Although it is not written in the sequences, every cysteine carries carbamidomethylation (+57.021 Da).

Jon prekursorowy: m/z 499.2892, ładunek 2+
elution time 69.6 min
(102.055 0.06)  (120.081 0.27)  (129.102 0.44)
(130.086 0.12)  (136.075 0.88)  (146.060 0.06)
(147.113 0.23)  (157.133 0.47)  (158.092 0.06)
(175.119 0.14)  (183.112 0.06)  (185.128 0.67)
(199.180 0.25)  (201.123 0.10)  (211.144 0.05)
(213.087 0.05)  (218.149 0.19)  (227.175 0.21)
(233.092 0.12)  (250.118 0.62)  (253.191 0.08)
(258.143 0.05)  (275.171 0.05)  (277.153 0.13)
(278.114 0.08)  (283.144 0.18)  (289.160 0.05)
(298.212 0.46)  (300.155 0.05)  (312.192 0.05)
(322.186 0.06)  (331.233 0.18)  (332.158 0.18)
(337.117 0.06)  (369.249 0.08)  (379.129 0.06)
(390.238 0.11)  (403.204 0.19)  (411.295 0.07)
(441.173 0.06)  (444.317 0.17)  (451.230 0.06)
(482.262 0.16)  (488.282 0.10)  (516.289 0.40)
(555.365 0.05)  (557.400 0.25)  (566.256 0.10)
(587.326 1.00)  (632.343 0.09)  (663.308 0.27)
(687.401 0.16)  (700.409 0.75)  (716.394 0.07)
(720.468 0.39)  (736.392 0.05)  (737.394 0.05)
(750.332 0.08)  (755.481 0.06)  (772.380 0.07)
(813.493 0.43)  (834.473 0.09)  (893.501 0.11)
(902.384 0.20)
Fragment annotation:
147.113  y1 +K
218.149  y2 +A
331.233  y3 +I
444.317  y4 +I
557.400  y5 +L
720.468  y6 +Y
278.114  b2 +NY
441.173  b3 +Y
129.102  y1-H2O
130.086  y1-NH3
201.123  y2-NH3
250.118  a2
298.212  IIA internal
390.238  YLI internal
411.295  LIIA internal
136.075  imm. Y
Putative peptide: NYYLIIAK (likely, 75%) or NYYLLIAK (long shot, 20%)
Mass alone cannot separate the I and L versions.
Neutral mass: 996.564 Da
Likely interfering peptide: FKGLGEISPDEFR (3+), giving y1 175.119, y2 322.186, y3 451.230, y4 566.256, b6 632.343, y5 663.308

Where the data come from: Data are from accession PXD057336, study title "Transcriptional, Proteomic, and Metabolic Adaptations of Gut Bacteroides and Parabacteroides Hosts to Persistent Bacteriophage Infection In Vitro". Pellets and lyophilized supernatants were lysed in SDS/TEAB, reduced with DTT, alkylated with IAA and trypsin-digested on S-Trap columns. 1D nanoLC-MS/MS ran on a 75 cm C18 column with a 140 min gradient on an Orbitrap Exploris 480, top-15 DDA. Digestion protease: trypsin. MS2 spectra: HCD, acquired on Orbitrap Exploris 480.